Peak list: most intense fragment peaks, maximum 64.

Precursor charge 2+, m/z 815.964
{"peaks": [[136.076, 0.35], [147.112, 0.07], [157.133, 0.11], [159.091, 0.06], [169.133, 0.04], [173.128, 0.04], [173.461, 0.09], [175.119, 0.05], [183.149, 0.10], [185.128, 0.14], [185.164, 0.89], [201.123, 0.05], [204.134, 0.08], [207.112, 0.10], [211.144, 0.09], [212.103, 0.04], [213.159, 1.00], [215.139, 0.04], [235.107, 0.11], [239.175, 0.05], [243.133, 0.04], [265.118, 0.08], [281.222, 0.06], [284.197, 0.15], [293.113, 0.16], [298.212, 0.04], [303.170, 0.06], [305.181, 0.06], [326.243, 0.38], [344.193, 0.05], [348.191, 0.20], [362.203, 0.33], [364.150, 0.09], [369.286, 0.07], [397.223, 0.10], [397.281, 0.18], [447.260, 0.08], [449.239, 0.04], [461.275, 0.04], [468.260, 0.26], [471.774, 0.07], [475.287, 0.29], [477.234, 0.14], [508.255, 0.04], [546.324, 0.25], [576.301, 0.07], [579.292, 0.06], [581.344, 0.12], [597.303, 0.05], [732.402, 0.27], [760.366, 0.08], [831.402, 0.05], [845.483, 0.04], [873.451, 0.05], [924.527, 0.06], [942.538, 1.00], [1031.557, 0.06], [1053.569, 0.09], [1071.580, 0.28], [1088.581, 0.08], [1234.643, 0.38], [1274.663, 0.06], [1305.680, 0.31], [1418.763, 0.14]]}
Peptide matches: {"LVIAYEPIWAIGTGK": "80%", "IVIAYEPIWAIGTGK": "15%"}
Precursor neutral mass: 1629.913 Da
Interpreted peaks (top candidate): {"y1": 147.112, "y2": 204.134, "y3": 305.181, "y4": 362.203, "y5": 475.287, "y6": 546.324, "y7": 732.402, "y8": 845.483, "y9": 942.538, "y9 2+": 471.774, "y10": 1071.580, "y11": 1234.643, "y12": 1305.680, "y13": 1418.763, "b2": 213.159, "b3": 326.243, "b4": 397.281, "y4-H2O": 344.193, "y9-H2O": 924.527, "y10-H2O": 1053.569, "a2": 185.164, "a4": 369.286, "internal-IA-CO": 157.133, "internal-PI-CO": 183.149, "internal-IA": 185.128, "internal-AY-CO": 207.112, "internal-PI": 211.144, "internal-AY": 235.107, "internal-YE-CO": 265.118, "internal-VIA": 284.197, "internal-YE": 293.113, "internal-IAY": 348.191, "internal-AYE": 364.150, "internal-PIW": 397.223, "internal-VIAY": 447.260, "internal-PIWA": 468.260, "internal-IAYE": 477.234, "internal-PIWAI": 581.344, "imm(Y)": 136.076, "imm(W)": 159.091}

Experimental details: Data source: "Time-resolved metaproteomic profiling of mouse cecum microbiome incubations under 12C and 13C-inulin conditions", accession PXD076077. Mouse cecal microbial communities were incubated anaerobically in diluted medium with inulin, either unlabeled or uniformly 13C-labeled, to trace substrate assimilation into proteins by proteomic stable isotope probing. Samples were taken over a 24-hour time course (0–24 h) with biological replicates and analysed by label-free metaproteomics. Digestion was done with trypsin. These are HCD spectra acquired on Orbitrap Fusion.